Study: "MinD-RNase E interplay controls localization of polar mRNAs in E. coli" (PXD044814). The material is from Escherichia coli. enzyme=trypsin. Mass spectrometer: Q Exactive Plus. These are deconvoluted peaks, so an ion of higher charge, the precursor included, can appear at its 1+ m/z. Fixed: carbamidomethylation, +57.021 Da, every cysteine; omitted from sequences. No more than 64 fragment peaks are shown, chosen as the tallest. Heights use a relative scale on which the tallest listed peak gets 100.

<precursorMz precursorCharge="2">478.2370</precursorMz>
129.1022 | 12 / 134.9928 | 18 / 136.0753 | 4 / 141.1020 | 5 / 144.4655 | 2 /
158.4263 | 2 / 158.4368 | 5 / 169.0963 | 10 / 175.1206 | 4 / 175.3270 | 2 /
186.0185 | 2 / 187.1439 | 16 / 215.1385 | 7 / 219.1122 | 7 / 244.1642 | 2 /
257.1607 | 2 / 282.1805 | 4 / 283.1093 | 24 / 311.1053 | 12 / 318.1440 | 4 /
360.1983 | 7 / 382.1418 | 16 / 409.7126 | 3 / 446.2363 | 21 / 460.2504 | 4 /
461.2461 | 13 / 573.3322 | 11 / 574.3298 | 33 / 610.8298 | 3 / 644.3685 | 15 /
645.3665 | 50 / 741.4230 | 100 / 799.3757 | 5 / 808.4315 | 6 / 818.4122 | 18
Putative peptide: M[Oxidation]YALTQGR
Conf.: 99%
Next best: none in contention
Modified residues: oxidation on M1 | Elemental formula: C40H66N12O13S | Precursor mass error: +0.2 ppm | Cleavages seen: 6 of 7 | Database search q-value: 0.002 | Source protein: N-acetylglucosamine-6-phosphate deacetylase (nagA, P0AF19) | Protein positions: 1-8 | Organism: Escherichia coli | Neutral mass: 954.459 Da | Residues the ladder does not order: Q6-G7
Ion assignments: 136.0753 imm Y | 175.1206 y1 | 283.1093 a2 | 311.1053 b2 | 318.1440 b3-CH4SO | 360.1983 y3 | 382.1418 b3 | 446.2363 prec-CH4SO(2+) | 461.2461 y4 | 574.3298 y5 | 645.3665 y6 | 808.4315 y7